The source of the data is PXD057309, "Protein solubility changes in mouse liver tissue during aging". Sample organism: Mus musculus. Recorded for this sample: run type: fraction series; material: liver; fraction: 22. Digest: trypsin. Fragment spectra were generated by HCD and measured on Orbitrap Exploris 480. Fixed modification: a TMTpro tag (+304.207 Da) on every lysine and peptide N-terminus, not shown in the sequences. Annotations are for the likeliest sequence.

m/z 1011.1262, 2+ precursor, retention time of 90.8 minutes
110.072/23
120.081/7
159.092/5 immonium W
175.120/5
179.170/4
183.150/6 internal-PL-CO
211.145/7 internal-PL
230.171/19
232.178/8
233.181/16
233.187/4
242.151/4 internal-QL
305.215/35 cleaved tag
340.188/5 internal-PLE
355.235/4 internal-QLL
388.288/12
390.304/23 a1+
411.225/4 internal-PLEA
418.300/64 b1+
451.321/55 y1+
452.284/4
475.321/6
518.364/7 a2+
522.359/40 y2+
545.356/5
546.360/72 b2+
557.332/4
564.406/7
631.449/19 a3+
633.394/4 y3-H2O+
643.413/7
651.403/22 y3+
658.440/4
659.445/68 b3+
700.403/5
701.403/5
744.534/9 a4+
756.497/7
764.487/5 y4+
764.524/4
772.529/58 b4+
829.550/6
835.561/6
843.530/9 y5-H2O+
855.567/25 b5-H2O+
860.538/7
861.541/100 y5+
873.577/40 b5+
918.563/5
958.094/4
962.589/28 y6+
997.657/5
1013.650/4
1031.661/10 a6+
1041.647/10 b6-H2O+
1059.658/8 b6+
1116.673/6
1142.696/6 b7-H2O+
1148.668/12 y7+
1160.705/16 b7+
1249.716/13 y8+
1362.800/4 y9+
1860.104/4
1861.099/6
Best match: LQLLTWTPLEAK
Reliability: near certain, 99%
Mods: only the fixed ones
Mass error: +7.9 ppm
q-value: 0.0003
Source protein: PAX3- and PAX7-binding protein 1 (Paxbp1, P58501)
Position in protein: 634-645
Observed mass: 2020.238 Da